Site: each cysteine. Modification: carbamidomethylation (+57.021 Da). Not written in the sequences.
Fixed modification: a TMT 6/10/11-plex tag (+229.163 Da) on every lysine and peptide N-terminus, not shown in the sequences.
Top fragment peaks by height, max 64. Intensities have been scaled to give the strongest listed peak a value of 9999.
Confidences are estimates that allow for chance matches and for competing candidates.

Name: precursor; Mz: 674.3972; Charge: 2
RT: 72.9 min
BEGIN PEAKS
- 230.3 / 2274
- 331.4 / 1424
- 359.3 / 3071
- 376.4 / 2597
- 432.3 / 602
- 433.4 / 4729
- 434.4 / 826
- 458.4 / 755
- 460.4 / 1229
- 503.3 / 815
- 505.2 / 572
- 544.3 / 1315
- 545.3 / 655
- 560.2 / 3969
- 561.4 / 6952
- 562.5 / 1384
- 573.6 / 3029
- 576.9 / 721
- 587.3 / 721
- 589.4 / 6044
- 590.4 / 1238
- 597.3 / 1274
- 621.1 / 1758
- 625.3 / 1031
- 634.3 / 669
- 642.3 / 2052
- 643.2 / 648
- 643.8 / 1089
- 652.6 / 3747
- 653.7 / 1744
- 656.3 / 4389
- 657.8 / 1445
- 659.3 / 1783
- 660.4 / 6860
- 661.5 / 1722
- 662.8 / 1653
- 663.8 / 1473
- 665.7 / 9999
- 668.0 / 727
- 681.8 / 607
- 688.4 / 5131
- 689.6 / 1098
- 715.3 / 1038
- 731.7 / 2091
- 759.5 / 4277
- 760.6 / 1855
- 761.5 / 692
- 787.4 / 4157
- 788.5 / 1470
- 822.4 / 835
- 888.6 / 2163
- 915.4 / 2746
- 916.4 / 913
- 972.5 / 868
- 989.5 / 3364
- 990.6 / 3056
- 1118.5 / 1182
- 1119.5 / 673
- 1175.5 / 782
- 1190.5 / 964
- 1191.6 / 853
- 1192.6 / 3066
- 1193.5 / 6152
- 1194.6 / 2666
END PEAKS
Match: ETEVVQGK
Probability: 0.99
Precursor error: -0.9 ppm
Backbone bonds with an ion: 7 of 7
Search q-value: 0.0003
Protein: Trophoblast glycoprotein (TPBG, Q13641)
Species: Homo sapiens
Assigned peaks: 331.4 is a1, 359.3 is b1, 376.4 is y1, 432.3 is a2, 433.4 is y2, 434.4 is y2 M+1, 460.4 is b2, 544.3 is y3-NH3, 561.4 is y3 or a3, 589.4 is b3, 590.4 is b3 M+1, 660.4 is y4, 661.5 is y4 M+1, 665.7 is p-H2O 2+, 688.4 is b4, 759.5 is y5, 760.6 is y5 M+1, 787.4 is b5, 788.5 is b5 M+1, 888.6 is y6, 915.4 is b6, 916.4 is b6 M+1, 972.5 is b7, 989.5 is y7

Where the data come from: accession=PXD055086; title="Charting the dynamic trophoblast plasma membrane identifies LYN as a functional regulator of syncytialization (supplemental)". The origin of the sample is Homo sapiens. Digestion of the proteins employed trypsin. The measurements used Orbitrap Fusion Lumos as the mass spectrometer and CID for fragmentation. The fragment scans are low resolution (about ±0.5 m/z).